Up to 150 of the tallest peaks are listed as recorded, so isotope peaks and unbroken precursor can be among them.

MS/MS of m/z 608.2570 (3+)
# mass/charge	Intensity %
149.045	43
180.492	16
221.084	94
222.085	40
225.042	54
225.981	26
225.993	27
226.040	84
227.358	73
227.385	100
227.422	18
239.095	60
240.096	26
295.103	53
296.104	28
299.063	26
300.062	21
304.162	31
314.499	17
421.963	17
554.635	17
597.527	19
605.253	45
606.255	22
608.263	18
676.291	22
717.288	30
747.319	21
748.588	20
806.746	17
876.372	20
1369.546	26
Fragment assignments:
  304.162 y2
  605.253 y5
  606.255 y5 iso1
  608.263 precursor+++
  676.291 y6
  717.288 b6
  876.372 y8
Peptide candidates:
* QQMAEEMVEAAGEDER, 90%
Mods: none
Theoretical neutral mass: 1821.7509 Da
Precursor error: -1.0 ppm
Share of listed intensity explained: 17%
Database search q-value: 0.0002
Neutral mass: 1821.749 Da
Residues the ladder does not order: Q1-E6, M7-V8, E9-A10, G12-D14, E15-R16

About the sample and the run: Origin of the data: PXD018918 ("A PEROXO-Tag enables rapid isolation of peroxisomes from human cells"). This sample is of Homo sapiens origin. Digestion enzyme: trypsin. Data acquired on Q Exactive HF-X.